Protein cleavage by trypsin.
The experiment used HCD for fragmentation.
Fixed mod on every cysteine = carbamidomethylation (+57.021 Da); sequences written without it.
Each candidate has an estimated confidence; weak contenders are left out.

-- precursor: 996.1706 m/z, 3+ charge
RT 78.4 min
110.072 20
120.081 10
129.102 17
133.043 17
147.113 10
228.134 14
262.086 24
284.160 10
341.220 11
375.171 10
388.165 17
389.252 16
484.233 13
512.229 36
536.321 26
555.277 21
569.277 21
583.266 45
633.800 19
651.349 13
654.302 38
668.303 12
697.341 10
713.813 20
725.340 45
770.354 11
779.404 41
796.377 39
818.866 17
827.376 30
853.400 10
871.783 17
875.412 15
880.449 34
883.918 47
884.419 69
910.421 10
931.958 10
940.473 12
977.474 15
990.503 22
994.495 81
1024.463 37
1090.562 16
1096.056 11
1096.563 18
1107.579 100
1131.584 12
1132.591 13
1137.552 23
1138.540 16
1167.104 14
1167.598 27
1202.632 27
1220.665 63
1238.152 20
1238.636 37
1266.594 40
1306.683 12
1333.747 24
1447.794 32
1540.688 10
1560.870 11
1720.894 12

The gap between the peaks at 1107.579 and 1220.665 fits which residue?
The gap amounts to 113.086; the matching residue is leucine or isoleucine (L/I) at residue mass 113.084.

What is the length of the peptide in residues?
The peptide is 28 residues long.

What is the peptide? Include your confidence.
* TCLHAAAAGGNLECLNLLLNTGADFNKK, almost certain

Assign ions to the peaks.
immonium H 110.072 | immonium F 120.081 | y1-H2O 129.102 | immonium C(cam) 133.043 | y1 147.113 | int NL 228.134 | b2 262.086 | int LNL 341.220 | b3 375.171 | int CLN 388.165 | y3 389.252 | a4 484.233 | b4 512.229 | y4 536.321 | b12++ 569.277 | b5 583.266 | b13++ 633.800 | y5 651.349 | b6 654.302 | a7 697.341 | b14++ 713.813 | b7 725.340 | b15++ 770.354 | y7 779.404 | b8 796.377 | b16-NH3++ 818.866 | b16++ 827.376 | b9 853.400 | b17-NH3++ 875.412 | y8 880.449 | b17++ 883.918 | b17++ 13C 884.419 | b10 910.421 | b18-NH3++ 931.958 | b18++ 940.473 | y9-NH3 977.474 | parent-NH3+++ 990.503 | y9 994.495 | b11 1024.463 | y10-NH3 1090.562 | y20++ 1096.056 | y20++ 13C 1096.563 | y10 1107.579 | y21++ 1131.584 | b12 1137.552 | y22++ 1167.104 | y22++ 13C 1167.598 | y23++ 1202.632 | y11 1220.665 | y24++ 1238.152 | b13 1266.594 | y25++ 1306.683 | y12 1333.747 | y13 1447.794 | y14 1560.870 | y15 1720.894

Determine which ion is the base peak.
The peak at m/z 1107.579 belongs to y10, i.e. the last 10 residues (LNTGADFNKK), charge 1+.